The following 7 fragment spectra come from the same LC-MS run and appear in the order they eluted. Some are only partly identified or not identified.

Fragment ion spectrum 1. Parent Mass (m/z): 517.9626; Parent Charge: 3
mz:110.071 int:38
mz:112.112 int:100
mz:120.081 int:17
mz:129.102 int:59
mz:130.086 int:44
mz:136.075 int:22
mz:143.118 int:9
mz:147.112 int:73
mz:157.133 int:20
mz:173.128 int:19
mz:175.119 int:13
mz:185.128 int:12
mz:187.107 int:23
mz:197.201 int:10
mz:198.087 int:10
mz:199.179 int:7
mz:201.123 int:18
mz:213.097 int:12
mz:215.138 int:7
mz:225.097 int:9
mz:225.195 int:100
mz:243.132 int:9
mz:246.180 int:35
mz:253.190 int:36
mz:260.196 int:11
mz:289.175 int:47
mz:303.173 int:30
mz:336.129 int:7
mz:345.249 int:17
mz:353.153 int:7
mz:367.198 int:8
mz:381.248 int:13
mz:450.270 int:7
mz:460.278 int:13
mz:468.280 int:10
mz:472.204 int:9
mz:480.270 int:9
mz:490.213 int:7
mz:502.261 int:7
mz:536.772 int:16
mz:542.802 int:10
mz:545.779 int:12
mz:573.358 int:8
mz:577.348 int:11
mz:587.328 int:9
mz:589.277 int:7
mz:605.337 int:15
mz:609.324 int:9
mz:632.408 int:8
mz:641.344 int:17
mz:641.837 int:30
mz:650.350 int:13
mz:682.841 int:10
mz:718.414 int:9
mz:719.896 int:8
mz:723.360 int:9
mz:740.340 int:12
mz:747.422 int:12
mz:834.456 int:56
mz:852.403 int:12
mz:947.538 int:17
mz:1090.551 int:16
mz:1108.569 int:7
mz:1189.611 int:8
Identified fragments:
m/z 147.112: y1
m/z 246.180: y2
m/z 345.249: y3
m/z 173.128: y3++
m/z 747.422: y7
m/z 834.456: y8
m/z 947.538: y9
m/z 542.802: y10++
m/z 650.350: y12++
m/z 253.190: b2
m/z 381.248: b3
m/z 468.280: b4
m/z 605.337: b5
m/z 303.173: b5++
m/z 1108.569: b10
m/z 129.102: y1-H2O
m/z 130.086: y1-NH3
m/z 641.344: y12-H2O++
m/z 641.837: y12-NH3++
m/z 450.270: b4-H2O
m/z 587.328: b5-H2O
m/z 502.261: b9-H2O++
m/z 1090.551: b10-H2O
m/z 545.779: b10-H2O++
m/z 1189.611: b11-H2O
m/z 112.112: a1
m/z 225.195: a2
m/z 577.348: a5
m/z 187.107: internal SV
m/z 201.123: internal IS
m/z 225.097: internal SH
m/z 353.153: internal QSH
m/z 110.071: Imm-H
Peptide call: [Delta:H(2)C(2)]-ILQSHISDTSVVVK
Match confidence: 75%
Other possibilities: something else - 25%

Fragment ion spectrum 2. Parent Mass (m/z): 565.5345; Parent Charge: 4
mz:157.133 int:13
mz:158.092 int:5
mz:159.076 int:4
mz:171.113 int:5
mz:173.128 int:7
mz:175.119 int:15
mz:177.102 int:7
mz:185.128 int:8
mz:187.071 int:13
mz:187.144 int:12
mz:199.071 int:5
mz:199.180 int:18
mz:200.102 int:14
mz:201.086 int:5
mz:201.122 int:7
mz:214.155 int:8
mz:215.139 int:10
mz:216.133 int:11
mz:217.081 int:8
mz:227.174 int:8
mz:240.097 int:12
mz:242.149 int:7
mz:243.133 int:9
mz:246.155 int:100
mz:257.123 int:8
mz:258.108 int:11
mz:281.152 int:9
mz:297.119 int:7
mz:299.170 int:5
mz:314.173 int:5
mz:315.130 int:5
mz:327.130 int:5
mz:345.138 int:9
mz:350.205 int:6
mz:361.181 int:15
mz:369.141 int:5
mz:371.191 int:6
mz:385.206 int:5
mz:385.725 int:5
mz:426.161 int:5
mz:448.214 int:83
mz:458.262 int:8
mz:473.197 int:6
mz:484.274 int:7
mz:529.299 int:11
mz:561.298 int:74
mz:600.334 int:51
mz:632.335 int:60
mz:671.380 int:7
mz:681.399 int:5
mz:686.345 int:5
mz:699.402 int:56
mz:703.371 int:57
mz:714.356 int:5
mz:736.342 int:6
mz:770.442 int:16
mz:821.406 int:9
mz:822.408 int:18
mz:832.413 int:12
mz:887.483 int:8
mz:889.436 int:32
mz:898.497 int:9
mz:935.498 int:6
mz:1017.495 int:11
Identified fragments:
m/z 175.119: y1
m/z 246.155: y2
m/z 361.181: y3
m/z 448.214: y4
m/z 561.298: y5
m/z 281.152: y5++
m/z 632.335: y6
m/z 703.371: y7
m/z 832.413: y8
m/z 889.436: y9
m/z 1017.495: y10
m/z 216.133: b2
m/z 458.262: b4
m/z 529.299: b5
m/z 600.334: b6
m/z 699.402: b7
m/z 350.205: b7++
m/z 770.442: b8
m/z 385.725: b8++
m/z 898.497: b9
m/z 714.356: b14++
m/z 158.092: y1-NH3
m/z 686.345: y7-NH3
m/z 736.342: y14-H2O++
m/z 157.133: internal AL-CO
m/z 159.076: internal GE-CO
m/z 171.113: internal AV
m/z 173.128: internal LS-CO
m/z 185.128: internal AL
m/z 187.071: internal GE
m/z 199.071: internal SE-H2O
m/z 200.102: internal AQ
m/z 201.086: internal EA
m/z 201.122: internal LS
m/z 215.139: internal LE-CO
m/z 217.081: internal SE
m/z 240.097: internal EQ-H2O
m/z 242.149: internal AAV
m/z 243.133: internal LE
m/z 257.123: internal QQ
m/z 258.108: internal EQ
m/z 297.119: internal QGE-H2O
m/z 299.170: internal VAQ
m/z 314.173: internal LEA
m/z 315.130: internal QGE
m/z 327.130: internal QSE-H2O
m/z 345.138: internal QSE
m/z 371.191: internal EAAV
m/z 385.206: internal LEAA
m/z 473.197: internal QSEQ
Peptide call: SKLEAAVAQSEQQGEAALSDAR
Match confidence: 99%
Other possibilities: none in contention
Elemental formula: C92H155N29O37
Cleavages seen: 17 of 21

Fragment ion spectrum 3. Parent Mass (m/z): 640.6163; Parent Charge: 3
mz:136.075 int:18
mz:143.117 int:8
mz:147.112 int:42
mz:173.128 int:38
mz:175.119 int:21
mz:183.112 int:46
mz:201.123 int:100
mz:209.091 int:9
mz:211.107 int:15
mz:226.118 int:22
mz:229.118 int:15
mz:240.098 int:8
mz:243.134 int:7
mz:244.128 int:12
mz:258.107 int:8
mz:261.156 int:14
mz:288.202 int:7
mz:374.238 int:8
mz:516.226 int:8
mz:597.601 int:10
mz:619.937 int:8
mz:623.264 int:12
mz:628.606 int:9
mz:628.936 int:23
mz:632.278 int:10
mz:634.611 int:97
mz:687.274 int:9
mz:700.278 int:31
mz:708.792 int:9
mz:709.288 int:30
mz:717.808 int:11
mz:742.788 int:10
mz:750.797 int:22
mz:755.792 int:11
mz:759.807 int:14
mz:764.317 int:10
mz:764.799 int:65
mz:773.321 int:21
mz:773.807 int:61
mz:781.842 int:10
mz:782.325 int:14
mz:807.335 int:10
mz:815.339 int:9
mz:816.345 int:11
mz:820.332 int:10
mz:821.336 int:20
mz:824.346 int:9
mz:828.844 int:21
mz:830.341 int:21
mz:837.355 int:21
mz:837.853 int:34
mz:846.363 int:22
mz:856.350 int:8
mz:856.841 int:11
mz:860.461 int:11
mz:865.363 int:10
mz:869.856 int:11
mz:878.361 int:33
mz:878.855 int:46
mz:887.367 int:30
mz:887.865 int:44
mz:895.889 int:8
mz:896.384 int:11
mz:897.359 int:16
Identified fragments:
m/z 147.112: y1
m/z 261.156: y2
m/z 374.238: y3
m/z 717.808: y11++
m/z 781.842: y12++
m/z 846.363: y13++
m/z 895.889: y14++
m/z 597.601: y14+++
m/z 229.118: b2
m/z 244.128: y2-NH3
m/z 773.321: y12-NH3++
m/z 837.355: y13-H2O++
m/z 837.853: y13-NH3++
m/z 211.107: b2-H2O
m/z 201.123: a2
m/z 634.611: parent-H2O+++
m/z 896.384: y14++ 13C
Peptide call: EVEQWFTTQTEELNK + a calcium ion in place of two protons (+37.947 Da) (site open)
Match confidence: 90%
Other possibilities: none in contention

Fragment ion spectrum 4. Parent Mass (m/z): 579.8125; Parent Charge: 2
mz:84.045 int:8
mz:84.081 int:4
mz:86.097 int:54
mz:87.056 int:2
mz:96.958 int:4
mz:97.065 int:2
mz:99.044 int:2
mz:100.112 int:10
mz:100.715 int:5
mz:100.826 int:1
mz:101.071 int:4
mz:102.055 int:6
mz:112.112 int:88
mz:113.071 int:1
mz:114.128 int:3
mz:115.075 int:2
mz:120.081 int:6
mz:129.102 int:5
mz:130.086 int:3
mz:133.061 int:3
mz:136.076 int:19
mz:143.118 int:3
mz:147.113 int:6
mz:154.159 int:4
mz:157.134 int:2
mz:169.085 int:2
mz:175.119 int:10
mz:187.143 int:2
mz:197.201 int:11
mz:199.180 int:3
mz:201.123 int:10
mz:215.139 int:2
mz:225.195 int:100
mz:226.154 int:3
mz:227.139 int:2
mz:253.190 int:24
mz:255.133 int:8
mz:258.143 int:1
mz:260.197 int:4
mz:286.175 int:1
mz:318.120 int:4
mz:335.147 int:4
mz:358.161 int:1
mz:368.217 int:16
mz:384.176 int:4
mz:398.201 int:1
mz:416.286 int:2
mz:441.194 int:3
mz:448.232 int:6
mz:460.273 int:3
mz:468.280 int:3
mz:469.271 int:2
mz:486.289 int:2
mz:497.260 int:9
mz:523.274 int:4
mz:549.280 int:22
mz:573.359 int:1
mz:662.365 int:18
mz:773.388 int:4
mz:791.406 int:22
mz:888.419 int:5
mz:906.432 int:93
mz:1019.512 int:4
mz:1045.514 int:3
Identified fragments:
m/z 175.119: y1
m/z 335.147: y2
m/z 448.232: y3
m/z 549.280: y4
m/z 662.365: y5
m/z 791.406: y6
m/z 906.432: y7
m/z 1019.512: y8
m/z 253.190: b2
m/z 368.217: b3
m/z 497.260: b4
m/z 318.120: y2-NH3
m/z 888.419: y7-H2O
m/z 112.112: a1
m/z 225.195: a2
m/z 187.143: internal LT-CO
m/z 215.139: internal LT
m/z 358.161: internal LDE
m/z 84.045: Imm-E-H2O
m/z 86.097: Imm-L/I
m/z 102.055: Imm-E
Peptide call: [Delta:H(2)C(2)]-ILDELTLC[Carbamidomethyl]R
Match confidence: 85%
Other possibilities: something else - 15%
Cleavages seen: 8 of 8

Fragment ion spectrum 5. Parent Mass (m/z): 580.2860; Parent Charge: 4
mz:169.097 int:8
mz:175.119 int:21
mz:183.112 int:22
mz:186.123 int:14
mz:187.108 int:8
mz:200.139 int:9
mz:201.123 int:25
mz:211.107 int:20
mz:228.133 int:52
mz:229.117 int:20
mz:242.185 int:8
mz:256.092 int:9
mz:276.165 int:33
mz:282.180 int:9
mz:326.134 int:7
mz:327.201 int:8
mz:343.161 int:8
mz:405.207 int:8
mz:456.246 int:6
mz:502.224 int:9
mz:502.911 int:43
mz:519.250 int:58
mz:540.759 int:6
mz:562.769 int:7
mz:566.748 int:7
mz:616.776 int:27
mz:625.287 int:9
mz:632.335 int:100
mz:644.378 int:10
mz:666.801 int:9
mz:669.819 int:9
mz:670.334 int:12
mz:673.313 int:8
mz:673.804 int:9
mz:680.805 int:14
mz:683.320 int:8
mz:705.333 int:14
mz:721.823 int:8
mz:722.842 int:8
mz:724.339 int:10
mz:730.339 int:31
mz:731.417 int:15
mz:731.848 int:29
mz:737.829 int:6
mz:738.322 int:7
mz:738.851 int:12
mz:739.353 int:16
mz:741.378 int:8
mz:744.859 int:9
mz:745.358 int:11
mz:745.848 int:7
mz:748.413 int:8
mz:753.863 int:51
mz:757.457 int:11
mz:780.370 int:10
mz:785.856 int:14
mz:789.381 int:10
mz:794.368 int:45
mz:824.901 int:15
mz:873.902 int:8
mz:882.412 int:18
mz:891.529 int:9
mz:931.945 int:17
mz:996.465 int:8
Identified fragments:
m/z 175.119: y1
m/z 276.165: y2
m/z 405.207: y3
m/z 519.250: y4
m/z 632.335: y5
m/z 669.819: y11++
m/z 705.333: y12++
m/z 753.863: y13++
m/z 789.381: y14++
m/z 824.901: y15++
m/z 882.412: y16++
m/z 931.945: y17++
m/z 996.465: y18++
m/z 228.133: b2
m/z 327.201: b3
m/z 456.246: b4
m/z 670.334: b6
m/z 741.378: b7
m/z 502.224: y4-NH3
m/z 744.859: y13-H2O++
m/z 745.358: y13-NH3++
m/z 780.370: y14-H2O++
m/z 873.902: y16-NH3++
m/z 211.107: b2-NH3
m/z 200.139: a2
m/z 169.097: internal AP
m/z 201.123: internal VE-CO
m/z 229.117: internal VE
m/z 343.161: internal NVE
Peptide call: LNVEVDAAPAVDLNQVLNETR, carrying a calcium ion in place of two protons (+37.947 Da) at an undetermined site
Match confidence: 90%
Other possibilities: none in contention

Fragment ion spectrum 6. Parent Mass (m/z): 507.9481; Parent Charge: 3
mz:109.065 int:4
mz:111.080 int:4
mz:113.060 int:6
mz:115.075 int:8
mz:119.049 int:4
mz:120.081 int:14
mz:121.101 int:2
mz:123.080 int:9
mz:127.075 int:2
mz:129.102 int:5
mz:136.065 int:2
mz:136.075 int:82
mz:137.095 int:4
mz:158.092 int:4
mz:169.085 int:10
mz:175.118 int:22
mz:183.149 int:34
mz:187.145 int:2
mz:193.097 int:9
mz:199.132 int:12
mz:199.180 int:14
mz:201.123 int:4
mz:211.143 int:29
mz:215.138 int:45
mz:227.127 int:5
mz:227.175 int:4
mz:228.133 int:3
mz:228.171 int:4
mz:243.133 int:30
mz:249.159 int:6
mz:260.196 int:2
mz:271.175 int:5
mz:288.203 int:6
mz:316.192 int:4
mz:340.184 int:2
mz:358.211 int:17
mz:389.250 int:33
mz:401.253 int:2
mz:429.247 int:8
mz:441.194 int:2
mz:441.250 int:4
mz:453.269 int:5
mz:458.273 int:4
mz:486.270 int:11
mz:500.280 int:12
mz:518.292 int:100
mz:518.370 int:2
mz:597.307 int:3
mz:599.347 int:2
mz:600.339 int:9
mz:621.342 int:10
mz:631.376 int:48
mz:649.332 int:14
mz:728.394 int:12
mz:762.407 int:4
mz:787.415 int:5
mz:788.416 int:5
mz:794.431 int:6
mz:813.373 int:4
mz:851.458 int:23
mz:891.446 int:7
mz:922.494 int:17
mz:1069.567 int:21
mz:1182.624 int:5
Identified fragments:
m/z 175.118: y1
m/z 288.203: y2
m/z 389.250: y3
m/z 518.292: y4
m/z 631.376: y5
m/z 316.192: y5++
m/z 794.431: y6
m/z 851.458: y7
m/z 922.494: y8
m/z 1069.567: y9
m/z 243.133: b2
m/z 340.184: b3
m/z 453.269: b4
m/z 600.339: b5
m/z 728.394: b7
m/z 891.446: b8
m/z 158.092: y1-NH3
m/z 271.175: y2-NH3
m/z 500.280: y4-H2O
m/z 215.138: a2
m/z 183.149: internal PL-CO
m/z 211.143: internal PL
m/z 358.211: internal PLF
m/z 429.247: internal PLFA
m/z 486.270: internal PLFAG
m/z 649.332: internal PLFAGY
m/z 120.081: Imm-F
m/z 136.075: Imm-Y
Peptide call: LEPLFAGYIETLR
Match confidence: 99%
Other possibilities: none in contention
Elemental formula: C72H112N16O20
Cleavages seen: 11 of 12

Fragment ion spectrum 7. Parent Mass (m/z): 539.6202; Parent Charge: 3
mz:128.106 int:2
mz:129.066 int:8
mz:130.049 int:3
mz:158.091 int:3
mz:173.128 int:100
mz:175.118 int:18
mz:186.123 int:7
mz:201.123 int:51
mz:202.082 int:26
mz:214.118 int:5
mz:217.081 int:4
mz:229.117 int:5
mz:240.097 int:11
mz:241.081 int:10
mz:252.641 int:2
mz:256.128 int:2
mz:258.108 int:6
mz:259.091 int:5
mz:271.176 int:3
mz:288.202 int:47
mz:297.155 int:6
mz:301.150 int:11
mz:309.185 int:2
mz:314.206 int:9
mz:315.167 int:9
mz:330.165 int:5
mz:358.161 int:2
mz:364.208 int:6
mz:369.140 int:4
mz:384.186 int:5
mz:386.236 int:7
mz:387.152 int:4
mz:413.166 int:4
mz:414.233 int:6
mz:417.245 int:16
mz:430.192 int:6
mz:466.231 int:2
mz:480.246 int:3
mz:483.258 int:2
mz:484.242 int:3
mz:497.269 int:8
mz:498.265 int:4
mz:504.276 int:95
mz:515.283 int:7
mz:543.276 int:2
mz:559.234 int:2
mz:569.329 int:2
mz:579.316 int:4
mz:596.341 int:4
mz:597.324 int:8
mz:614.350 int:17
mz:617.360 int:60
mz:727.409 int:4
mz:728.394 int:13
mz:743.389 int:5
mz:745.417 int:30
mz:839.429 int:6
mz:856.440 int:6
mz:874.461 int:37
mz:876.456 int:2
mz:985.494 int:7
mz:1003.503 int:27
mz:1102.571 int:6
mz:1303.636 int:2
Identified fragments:
m/z 175.118: y1
m/z 288.202: y2
m/z 417.245: y3
m/z 504.276: y4
m/z 252.641: y4++
m/z 617.360: y5
m/z 309.185: y5++
m/z 745.417: y6
m/z 874.461: y7
m/z 1003.503: y8
m/z 1102.571: y9
m/z 1303.636: y11
m/z 201.123: b2
m/z 314.206: b3
m/z 515.283: b5
m/z 614.350: b6
m/z 743.389: b7
m/z 158.091: y1-NH3
m/z 271.176: y2-NH3
m/z 727.409: y6-H2O
m/z 728.394: y6-NH3
m/z 364.208: y6-H2O++
m/z 985.494: y8-H2O
m/z 543.276: y9-NH3++
m/z 497.269: b5-H2O
m/z 596.341: b6-H2O
m/z 597.324: b6-NH3
m/z 173.128: a2
m/z 186.123: internal NV-CO
m/z 202.082: internal SN
m/z 214.118: internal NV
m/z 217.081: internal SE
m/z 229.117: internal VE
m/z 240.097: internal EQ-H2O
m/z 241.081: internal EE-H2O
m/z 258.108: internal EQ
m/z 259.091: internal EE
m/z 297.155: internal ISN-H2O
m/z 301.150: internal SNV
m/z 315.167: internal ISN
m/z 330.165: internal LSE
m/z 358.161: internal VEE
m/z 369.140: internal EEQ-H2O
m/z 387.152: internal EEQ
m/z 414.233: internal ISNV
m/z 430.192: internal SNVE
Peptide call: SLISNVEEQLSEIR
Match confidence: 99%
Other possibilities: none in contention
Elemental formula: C68H117N19O26
Cleavages seen: 11 of 13

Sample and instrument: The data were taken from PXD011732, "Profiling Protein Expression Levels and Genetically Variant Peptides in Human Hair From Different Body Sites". The analysed material came from Homo sapiens. Protease: trypsin. The mass spectrometer used was Q Exactive, with HCD as the fragmentation method.